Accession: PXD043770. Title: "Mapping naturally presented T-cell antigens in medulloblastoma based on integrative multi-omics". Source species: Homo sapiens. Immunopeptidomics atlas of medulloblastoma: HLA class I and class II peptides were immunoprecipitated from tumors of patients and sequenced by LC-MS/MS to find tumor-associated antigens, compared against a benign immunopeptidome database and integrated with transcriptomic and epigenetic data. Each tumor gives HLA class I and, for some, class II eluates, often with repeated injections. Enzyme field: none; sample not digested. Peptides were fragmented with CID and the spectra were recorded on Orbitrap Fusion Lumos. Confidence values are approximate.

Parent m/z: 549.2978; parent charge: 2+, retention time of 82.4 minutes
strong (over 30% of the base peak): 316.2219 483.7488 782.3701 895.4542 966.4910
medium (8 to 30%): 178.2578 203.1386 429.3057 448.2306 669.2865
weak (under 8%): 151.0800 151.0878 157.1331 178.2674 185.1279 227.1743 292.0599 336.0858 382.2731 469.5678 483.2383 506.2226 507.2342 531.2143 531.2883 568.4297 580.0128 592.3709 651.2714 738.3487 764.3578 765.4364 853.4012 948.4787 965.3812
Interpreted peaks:
185.13,y2-H2O
203.14,y2
227.17,internal IL
316.22,y3
429.31,y4
506.22,b4
592.37,y5
651.27,b5-H2O
669.29,b5
764.36,b6-H2O
782.37,b6
895.45,b7
948.48,b8-H2O
966.49,b8
Likeliest peptide: FTQEYILAL (99%)
Mass error: +0.5 ppm
Share of listed intensity explained: 72%
Bonds covered: 5 of 8
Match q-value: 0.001
From protein: C-Maf-inducing protein (CMIP, Q8IY22)
Residues the ladder does not order: F1-E4